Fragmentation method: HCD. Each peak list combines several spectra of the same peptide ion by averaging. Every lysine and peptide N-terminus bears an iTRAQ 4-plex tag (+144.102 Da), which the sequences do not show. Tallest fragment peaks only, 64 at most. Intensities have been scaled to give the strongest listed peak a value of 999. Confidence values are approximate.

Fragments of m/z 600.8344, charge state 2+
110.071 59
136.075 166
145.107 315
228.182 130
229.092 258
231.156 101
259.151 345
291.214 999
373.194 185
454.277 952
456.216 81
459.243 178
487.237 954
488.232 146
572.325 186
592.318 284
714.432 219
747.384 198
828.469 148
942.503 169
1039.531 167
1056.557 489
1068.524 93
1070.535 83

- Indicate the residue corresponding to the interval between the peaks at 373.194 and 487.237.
  Delta = 114.043; match: asparagine (N) (residue mass 114.043).

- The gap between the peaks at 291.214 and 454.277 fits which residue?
  Spacing 163.063 -> tyrosine (Y), residue mass 163.063.

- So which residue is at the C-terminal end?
  That is lysine (K).

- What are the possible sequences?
  1. NNNIFYK, confident

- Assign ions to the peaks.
  291.214 [y1], 487.237 [b3], 454.277 [y2], 259.151 [b1], 145.107 [whole tag], 592.318 [parent-NH3++], 229.092 [int. NN], 714.432 [y4], 747.384 [b5], 373.194 [b2], 459.243 [a3], 136.075 [imm. Y], 828.469 [y5], 488.232 [b3 isotope], 231.156 [a1]

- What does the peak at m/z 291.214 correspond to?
  The m/z 291.214 peak is y1, meaning the last residue (K), charge 1+.

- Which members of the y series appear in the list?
  y1, y2, y4 and y5.

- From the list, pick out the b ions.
  b1, b2, b3 and b5.